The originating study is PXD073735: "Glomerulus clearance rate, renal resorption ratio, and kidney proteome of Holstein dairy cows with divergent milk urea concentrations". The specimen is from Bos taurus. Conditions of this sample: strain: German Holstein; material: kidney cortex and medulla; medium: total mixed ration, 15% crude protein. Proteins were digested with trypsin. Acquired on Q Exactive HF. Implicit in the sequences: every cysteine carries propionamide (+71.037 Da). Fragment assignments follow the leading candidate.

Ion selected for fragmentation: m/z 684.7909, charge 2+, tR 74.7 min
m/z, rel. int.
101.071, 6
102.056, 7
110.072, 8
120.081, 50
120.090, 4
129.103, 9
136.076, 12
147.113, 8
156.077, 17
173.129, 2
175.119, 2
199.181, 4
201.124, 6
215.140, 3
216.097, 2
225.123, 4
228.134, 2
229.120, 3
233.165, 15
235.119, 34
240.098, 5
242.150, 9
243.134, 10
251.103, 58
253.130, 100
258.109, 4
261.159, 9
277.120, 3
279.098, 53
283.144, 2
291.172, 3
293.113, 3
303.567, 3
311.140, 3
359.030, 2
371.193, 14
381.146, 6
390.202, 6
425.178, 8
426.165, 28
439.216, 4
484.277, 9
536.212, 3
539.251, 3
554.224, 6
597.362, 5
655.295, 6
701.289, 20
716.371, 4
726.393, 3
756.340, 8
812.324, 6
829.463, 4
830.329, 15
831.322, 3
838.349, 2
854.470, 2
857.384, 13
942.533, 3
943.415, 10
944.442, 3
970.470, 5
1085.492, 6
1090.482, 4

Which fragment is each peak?
m/z 156.08: y_1
m/z 253.13: y_2
m/z 425.18: y_4
m/z 554.22: y_5
m/z 701.29: y_6
m/z 830.33: y_7
m/z 943.42: y_8
m/z 1090.48: y_9
m/z 279.10: b_2
m/z 426.17: b_3
m/z 539.25: b_4
m/z 235.12: y_2-H2O
m/z 536.21: y_5-H2O
m/z 812.32: y_7-H2O
m/z 251.10: a_2
m/z 215.14: internal LE-CO
m/z 225.12: internal LE-H2O
m/z 233.17: internal FL-CO
m/z 243.13: internal LE
m/z 261.16: internal FL
m/z 277.12: internal EF
m/z 283.14: internal YF-CO
m/z 311.14: internal YF
m/z 390.20: internal FLE
m/z 102.06: imm E
m/z 110.07: imm H
m/z 120.08: imm F
m/z 136.08: imm Y

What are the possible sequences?
DYFLEFEGDPH
Probability correct: 0.99
Also possible: none

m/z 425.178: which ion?
The peak at m/z 425.178 belongs to y_4, i.e. the last 4 residues (GDPH), charge 1+.

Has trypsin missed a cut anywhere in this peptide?
Zero missed sites.

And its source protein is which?
G protein subunit alpha 13 (GNA13, G5E6P3), residues 307 to 317.